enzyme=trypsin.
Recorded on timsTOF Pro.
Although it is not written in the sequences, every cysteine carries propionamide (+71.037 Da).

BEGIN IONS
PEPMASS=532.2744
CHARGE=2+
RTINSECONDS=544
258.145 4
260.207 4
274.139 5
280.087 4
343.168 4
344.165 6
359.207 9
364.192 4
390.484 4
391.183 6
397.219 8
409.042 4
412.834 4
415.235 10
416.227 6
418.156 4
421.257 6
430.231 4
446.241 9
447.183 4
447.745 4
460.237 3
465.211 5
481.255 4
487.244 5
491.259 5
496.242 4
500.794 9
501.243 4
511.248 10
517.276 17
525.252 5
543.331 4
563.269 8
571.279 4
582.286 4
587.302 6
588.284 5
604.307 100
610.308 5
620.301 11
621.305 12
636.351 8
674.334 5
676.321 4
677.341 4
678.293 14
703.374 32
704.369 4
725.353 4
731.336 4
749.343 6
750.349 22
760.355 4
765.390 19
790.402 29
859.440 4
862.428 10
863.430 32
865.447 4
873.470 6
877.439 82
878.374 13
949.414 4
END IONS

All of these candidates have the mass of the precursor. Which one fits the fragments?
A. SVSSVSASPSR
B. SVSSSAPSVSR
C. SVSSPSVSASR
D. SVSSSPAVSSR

Option A. The b and y ions that match come to 9 for A, 4 for B, 4 for C and 4 for D.

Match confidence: 99%
Ions assigned: 359.21 is y3+, 446.24 is y4+, 517.28 is y5+, 604.31 is y6+, 703.37 is y7+, 790.40 is y8+, 877.44 is y9+, 274.14 is b3+, 460.24 is b5+, 859.44 is y9-H2O+, 343.17 is b4-H2O+, 258.15 is internal VSA